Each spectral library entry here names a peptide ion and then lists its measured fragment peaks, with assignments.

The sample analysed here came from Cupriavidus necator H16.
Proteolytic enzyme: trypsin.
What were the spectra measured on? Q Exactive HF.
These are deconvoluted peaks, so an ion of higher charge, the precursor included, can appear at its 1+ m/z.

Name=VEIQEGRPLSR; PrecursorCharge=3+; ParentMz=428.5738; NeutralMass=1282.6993
m/z|intensidad|asignación
101.071|11.4|Imm-Q
102.056|47.1|Imm-E
110.072|21.5|
112.087|19.4|Imm-R-NH3
115.087|18.0|
116.071|9.6|
120.081|100.0|
129.103|87.6|
130.087|16.4|
136.076|24.2|
147.113|20.1|
158.092|44.1|y1-NH3
159.077|9.3|
167.154|27.0|
172.108|17.3|
175.119|65.9|y1
187.144|21.8|
195.150|12.5|
197.105|10.7|
197.129|21.6|
201.123|82.9|a2
211.882|21.7|
215.114|28.9|
215.139|33.5|
229.119|41.9|b2
244.166|12.8|
262.151|10.5|y2
294.181|9.5|
316.161|15.6|
343.209|13.0|y6^2
359.028|14.2|
367.208|13.9|
411.236|14.0|
412.217|11.7|
471.760|13.8|y8^2
472.293|25.6|y4
634.279|9.9|
759.361|28.9|
1055.592|48.2|y9
1184.640|26.9|y10
Confidence in the match: 99%